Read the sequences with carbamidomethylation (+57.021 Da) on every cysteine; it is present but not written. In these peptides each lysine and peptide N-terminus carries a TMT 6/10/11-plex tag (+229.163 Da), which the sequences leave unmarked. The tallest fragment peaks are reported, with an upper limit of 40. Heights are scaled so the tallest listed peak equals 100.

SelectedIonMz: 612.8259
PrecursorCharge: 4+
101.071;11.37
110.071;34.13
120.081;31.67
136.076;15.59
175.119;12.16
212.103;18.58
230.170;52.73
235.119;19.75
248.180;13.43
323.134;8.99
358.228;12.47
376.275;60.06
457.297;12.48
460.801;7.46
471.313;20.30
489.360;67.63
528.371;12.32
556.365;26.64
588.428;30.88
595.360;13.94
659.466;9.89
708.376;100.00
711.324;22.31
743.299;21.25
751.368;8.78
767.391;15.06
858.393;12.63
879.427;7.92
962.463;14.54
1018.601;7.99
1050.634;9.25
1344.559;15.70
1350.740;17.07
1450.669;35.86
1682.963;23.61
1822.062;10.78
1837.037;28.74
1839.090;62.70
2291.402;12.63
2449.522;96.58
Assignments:
708.376 → b4
489.360 → y2
376.275 → y1
230.170 → cleaved tag
1450.669 → b10
110.071 → H immonium
588.428 → y3
743.299 → internal PHTYED
136.076 → Y immonium
101.071 → Q immonium
659.466 → y4
What it could be:
  TYVDPHTYEDPNQAVLK (90%)
Theoretical neutral mass: 2447.2738 Da
Precursor error: +0.3 ppm
Explained intensity: 43%
Backbone bonds with an ion: 6 of 16
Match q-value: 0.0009
Taxon: Homo sapiens
Observed mass: 2447.274 Da

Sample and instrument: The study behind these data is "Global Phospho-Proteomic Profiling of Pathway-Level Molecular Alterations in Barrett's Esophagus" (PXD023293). The sample was sourced from Homo sapiens. Recorded for this sample: material: esophageal biopsy; multiplexed: Barrett's esophagus, paired adjacent normal and non-Barrett's control biopsies. The protease used was trypsin. Tandem mass spectra were obtained on Q Exactive HF-X. Where isotope peaks gave a fragment's charge, it was converted to its singly charged m/z.